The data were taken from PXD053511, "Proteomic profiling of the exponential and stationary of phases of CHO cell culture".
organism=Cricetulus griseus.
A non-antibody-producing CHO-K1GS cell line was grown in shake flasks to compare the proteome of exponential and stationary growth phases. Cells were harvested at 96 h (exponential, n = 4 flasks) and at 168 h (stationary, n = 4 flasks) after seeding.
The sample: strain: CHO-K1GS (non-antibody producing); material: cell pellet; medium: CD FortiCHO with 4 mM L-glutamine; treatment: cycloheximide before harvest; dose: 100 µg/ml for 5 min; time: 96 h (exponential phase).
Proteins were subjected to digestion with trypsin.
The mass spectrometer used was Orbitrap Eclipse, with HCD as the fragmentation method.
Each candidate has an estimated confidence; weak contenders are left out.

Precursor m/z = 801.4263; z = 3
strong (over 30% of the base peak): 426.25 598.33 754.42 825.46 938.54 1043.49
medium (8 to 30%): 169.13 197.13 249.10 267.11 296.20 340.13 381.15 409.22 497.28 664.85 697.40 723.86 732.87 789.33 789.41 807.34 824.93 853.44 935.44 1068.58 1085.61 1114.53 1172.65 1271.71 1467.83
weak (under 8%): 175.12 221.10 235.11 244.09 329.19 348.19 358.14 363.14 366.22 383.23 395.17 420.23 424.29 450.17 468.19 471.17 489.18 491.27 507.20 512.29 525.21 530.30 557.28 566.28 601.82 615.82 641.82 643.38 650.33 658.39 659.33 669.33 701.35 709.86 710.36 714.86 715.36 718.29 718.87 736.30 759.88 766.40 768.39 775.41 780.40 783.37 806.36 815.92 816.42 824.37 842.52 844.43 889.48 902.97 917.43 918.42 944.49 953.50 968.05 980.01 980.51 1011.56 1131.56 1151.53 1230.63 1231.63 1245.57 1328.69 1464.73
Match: EHNSGPNAKPVVSFIAGVTAPPGR
Confidence: 0.99
Close rivals: none in contention
Modified residues: none; Chemical formula: C106H168N32O32; Calculated mass: 2401.2502 Da; Intensity explained: 83%; Backbone bonds with an ion: 19 of 23; Protein: Succinate--CoA ligase [ADP/GDP-forming] subunit alpha, mitochondrial (Suclg1, A0A8C2LLF2); Neutral mass: 2401.257 Da; Order not shown by the fragments: E1-H2, P6-N7, P10-V11, P22-G23
Peak assignments: 175.12 = y1, 329.19 = y3, 426.25 = y4, 497.28 = y5, 598.33 = y6, 697.40 = y7, 754.42 = y8, 825.46 = y9, 938.54 = y10, 1085.61 = y11, 1172.65 = y12, 1271.71 = y13, 1467.83 = y15, 968.05 = y20^2, 1011.56 = y21^2, 1068.58 = y22^2, 267.11 = b2, 381.15 = b3, 468.19 = b4, 525.21 = b5, 736.30 = b7, 807.34 = b8, 935.44 = b9, 1131.56 = b11, 566.28 = b11^2, 1230.63 = b12, 615.82 = b12^2, 659.33 = b13^2, 1464.73 = b14, 732.87 = b14^2, 789.41 = b15^2, 824.93 = b16^2, 853.44 = b17^2, 902.97 = b18^2, 953.50 = b19^2, 409.22 = y4-NH3, 249.10 = b2-H2O, 363.14 = b3-H2O, 450.17 = b4-H2O, 507.20 = b5-H2O, 718.29 = b7-H2O, 789.33 = b8-H2O, 395.17 = b8-H2O^2, 917.43 = b9-H2O, 1114.53 = b11-NH3, 557.28 = b11-H2O^2, 650.33 = b13-H2O^2, 723.86 = b14-H2O^2, 780.40 = b15-H2O^2, 815.92 = b16-H2O^2, 844.43 = b17-H2O^2, 944.49 = b19-H2O^2, 980.01 = b20-H2O^2, 980.51 = b20-NH3^2, 169.13 = int(PV-CO), 197.13 = int(PV), 235.11 = int(SF), 296.20 = int(PVV), 348.19 = int(SFI), 383.23 = int(PVVS), 424.29 = int(KPVV), 530.30 = int(PVVSF), 643.38 = int(PVVSFI), 816.42 = b16-H2O^2 isotope, 1231.63 = b12 isotope